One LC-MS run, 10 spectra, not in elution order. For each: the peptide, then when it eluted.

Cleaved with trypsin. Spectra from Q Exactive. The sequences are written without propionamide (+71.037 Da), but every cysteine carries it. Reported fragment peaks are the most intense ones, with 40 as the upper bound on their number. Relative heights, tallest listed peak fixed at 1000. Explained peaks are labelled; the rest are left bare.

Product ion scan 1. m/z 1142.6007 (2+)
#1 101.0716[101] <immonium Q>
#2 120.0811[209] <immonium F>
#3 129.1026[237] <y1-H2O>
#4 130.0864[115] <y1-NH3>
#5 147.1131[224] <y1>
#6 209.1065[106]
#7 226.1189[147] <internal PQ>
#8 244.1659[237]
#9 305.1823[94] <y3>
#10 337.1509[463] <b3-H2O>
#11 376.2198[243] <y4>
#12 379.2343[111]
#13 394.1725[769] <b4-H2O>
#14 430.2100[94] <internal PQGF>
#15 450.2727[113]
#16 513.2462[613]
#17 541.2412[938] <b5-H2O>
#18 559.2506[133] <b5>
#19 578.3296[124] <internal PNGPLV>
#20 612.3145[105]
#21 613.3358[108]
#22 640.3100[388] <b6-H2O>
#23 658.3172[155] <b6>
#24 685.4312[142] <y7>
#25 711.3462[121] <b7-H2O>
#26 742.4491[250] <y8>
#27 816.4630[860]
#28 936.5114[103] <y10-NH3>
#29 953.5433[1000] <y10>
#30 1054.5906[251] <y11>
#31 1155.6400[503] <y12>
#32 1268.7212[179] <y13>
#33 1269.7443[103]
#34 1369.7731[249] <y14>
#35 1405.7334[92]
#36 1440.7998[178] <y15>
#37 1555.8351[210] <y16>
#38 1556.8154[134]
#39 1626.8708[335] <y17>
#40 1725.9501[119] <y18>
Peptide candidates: {"EPQGFVADATITTPNGPLVASAK": "99%"}
RT (min): 39.8

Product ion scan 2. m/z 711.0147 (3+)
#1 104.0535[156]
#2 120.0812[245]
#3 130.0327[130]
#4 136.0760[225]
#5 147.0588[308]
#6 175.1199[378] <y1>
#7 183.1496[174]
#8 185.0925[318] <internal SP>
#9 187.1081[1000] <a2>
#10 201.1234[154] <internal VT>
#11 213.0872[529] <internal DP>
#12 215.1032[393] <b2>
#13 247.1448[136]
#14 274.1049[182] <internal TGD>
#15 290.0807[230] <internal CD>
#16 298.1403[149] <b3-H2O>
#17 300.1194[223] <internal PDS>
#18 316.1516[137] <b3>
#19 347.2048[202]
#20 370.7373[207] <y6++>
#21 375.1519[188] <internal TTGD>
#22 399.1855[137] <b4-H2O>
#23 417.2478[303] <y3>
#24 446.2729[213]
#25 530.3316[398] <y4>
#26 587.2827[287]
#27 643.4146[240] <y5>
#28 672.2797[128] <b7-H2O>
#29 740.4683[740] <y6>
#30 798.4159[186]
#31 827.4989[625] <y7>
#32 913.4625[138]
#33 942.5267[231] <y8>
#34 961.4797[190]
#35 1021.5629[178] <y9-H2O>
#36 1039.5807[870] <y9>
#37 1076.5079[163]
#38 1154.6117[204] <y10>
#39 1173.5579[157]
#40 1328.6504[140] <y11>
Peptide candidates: {"DVTTGDTLCDPDSPIILER": "99%"}
RT (min): 41.3

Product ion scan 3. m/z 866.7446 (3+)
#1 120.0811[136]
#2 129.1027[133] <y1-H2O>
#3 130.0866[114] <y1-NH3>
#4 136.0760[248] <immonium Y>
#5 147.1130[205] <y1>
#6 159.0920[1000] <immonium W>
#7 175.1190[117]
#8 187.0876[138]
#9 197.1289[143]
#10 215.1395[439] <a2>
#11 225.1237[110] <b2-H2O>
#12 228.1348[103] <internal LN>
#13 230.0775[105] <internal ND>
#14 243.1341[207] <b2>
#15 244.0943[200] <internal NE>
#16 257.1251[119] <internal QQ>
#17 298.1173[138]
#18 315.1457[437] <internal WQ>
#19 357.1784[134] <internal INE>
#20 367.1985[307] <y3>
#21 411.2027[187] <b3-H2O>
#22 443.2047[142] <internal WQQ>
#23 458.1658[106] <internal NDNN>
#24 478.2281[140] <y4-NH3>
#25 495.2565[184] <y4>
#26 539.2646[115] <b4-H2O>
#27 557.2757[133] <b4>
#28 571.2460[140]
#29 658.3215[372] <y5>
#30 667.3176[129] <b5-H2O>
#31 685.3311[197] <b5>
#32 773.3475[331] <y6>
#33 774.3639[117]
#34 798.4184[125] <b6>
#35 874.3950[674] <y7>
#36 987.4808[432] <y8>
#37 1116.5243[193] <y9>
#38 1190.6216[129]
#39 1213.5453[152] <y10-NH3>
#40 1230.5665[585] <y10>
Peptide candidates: {"EIWQQLNDNNINELTDYQGYK": "99%"}
RT (min): 46.8

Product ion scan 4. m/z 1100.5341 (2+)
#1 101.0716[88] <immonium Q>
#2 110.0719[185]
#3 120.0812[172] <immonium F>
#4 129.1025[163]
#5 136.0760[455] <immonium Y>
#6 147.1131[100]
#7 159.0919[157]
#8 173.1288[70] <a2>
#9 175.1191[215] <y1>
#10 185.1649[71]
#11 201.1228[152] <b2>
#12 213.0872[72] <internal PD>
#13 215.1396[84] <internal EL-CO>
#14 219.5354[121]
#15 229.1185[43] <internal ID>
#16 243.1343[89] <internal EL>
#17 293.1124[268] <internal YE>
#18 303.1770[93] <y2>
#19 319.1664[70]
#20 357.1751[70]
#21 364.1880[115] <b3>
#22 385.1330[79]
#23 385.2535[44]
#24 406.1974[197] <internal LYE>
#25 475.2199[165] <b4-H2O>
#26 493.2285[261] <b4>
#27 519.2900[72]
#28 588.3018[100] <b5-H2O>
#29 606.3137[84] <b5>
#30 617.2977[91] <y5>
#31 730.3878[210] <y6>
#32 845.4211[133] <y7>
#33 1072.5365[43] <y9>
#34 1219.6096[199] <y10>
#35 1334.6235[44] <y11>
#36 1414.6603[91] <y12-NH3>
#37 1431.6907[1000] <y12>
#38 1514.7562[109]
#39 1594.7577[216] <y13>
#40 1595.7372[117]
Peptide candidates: {"SLYELYPDFNIDINAEQR": "99%"}
RT (min): 52.1

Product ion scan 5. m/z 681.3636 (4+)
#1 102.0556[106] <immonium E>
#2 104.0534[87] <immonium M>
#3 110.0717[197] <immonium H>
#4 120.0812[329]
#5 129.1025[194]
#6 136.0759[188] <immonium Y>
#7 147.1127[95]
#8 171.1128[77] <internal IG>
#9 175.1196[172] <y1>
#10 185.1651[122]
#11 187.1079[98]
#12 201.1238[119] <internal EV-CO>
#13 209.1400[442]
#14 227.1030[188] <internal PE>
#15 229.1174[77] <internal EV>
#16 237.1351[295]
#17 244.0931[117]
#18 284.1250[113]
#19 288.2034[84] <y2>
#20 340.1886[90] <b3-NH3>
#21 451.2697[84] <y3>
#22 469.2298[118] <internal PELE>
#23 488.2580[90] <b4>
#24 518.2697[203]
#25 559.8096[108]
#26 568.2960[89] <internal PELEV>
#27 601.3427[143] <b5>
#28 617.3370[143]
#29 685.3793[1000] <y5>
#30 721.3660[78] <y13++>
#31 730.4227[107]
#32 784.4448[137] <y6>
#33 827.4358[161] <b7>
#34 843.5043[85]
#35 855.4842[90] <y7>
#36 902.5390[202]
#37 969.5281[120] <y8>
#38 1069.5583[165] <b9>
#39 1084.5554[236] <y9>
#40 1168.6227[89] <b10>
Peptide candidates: {"LKDMLPELEVIGSNVDNAVPHYLR": "98%"}
Looks chimeric with: DAGLSVSDIQDVILVGGQTR, charge 3, m/z 681.70; its peaks: b3 244.0931, y5 518.2697, y6 617.3370, y7 730.4227, y8 843.5043
RT (min): 53.4

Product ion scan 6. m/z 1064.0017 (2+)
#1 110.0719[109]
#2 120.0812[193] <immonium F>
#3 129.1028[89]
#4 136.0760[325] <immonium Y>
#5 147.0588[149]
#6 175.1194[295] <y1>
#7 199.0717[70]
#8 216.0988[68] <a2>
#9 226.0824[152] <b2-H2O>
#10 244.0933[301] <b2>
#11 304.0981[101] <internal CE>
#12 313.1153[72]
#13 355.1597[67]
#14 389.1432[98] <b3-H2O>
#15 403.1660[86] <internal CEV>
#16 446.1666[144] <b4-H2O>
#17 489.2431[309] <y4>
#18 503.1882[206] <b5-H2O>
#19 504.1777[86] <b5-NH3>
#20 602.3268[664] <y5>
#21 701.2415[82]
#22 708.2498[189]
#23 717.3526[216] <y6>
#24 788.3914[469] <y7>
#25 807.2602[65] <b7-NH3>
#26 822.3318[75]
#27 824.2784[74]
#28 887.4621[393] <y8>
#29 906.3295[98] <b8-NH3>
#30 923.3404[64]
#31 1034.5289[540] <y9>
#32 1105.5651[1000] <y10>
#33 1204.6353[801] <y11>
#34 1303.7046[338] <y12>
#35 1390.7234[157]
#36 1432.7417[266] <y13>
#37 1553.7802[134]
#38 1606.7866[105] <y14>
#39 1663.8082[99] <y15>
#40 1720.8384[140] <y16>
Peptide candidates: {"ENYGGCEVVAFVADIGQER": "99%"}
RT (min): 53.2

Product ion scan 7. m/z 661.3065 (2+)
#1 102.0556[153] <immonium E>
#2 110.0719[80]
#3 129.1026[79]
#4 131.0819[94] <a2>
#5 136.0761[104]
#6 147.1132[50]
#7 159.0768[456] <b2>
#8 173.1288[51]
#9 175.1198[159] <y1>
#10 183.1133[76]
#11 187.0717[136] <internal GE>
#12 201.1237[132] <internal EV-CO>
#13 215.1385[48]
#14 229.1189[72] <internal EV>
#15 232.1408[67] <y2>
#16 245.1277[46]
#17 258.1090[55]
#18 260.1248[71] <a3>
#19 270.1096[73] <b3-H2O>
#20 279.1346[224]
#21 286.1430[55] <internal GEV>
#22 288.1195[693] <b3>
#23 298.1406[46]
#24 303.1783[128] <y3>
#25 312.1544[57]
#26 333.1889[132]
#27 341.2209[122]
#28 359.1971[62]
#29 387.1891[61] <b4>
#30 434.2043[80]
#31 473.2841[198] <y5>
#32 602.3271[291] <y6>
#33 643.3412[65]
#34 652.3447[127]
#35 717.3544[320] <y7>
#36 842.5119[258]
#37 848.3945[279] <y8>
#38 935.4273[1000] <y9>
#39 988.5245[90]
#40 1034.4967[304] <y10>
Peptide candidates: {"TGEVSMDEGIAGR": "99%"}
RT (min): 24.9

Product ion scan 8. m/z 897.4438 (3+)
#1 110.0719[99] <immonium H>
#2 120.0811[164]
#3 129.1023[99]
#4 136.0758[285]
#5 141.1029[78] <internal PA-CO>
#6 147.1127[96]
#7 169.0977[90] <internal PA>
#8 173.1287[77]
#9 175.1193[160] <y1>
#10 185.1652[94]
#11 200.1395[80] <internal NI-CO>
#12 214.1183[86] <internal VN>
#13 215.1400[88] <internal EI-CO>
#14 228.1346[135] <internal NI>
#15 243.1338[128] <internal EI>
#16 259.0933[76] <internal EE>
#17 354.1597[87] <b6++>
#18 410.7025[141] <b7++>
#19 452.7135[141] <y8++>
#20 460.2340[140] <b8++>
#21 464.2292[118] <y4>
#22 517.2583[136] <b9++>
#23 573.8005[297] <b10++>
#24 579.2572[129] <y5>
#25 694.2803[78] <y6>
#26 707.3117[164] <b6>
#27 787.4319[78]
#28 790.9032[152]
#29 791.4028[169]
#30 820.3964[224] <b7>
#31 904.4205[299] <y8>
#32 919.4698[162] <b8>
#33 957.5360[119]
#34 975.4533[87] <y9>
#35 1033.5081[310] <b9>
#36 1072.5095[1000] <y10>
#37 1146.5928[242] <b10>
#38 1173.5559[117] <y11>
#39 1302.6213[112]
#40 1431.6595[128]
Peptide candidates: {"HSQPQEIVNIIEETPAPLDDSAMR": "99%"}
RT (min): 47.3

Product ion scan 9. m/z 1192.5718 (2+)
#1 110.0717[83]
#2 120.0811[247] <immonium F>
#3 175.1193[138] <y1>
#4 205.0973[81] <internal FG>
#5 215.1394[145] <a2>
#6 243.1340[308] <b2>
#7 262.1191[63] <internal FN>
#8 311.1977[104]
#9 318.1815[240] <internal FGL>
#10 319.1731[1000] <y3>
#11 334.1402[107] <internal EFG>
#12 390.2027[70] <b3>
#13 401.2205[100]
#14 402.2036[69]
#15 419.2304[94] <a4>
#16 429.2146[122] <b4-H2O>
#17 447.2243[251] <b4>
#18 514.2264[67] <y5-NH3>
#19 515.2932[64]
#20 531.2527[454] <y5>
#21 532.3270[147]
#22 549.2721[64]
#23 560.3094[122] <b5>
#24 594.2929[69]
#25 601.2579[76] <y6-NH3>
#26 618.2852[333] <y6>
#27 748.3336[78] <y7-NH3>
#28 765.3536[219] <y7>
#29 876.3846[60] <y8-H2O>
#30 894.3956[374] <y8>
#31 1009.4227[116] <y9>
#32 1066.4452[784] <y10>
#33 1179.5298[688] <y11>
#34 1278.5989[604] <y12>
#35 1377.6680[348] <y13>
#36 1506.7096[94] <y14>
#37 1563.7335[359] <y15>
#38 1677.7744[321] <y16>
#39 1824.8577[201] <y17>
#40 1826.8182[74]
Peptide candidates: {"LEFGLFNGEVVLGDEFSPDGSR": "99%"}
RT (min): 55.7

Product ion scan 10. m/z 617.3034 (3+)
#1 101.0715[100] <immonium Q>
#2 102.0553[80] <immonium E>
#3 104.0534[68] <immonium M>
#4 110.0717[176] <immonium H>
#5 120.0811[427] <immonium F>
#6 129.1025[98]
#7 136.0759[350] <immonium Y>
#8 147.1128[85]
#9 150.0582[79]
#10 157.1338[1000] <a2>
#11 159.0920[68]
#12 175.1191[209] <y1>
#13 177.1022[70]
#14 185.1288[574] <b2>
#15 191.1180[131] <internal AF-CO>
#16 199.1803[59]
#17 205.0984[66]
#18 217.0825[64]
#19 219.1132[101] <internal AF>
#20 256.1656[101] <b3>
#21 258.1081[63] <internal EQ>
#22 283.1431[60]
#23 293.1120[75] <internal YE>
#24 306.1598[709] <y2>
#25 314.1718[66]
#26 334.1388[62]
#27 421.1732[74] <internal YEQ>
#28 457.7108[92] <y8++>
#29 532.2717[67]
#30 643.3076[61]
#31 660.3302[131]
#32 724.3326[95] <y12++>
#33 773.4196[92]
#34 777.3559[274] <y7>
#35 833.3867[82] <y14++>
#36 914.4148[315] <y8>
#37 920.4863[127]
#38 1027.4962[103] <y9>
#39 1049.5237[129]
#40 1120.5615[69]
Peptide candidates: {"AIAFYEQLHGVEADMR": "99%"}
RT (min): 41.8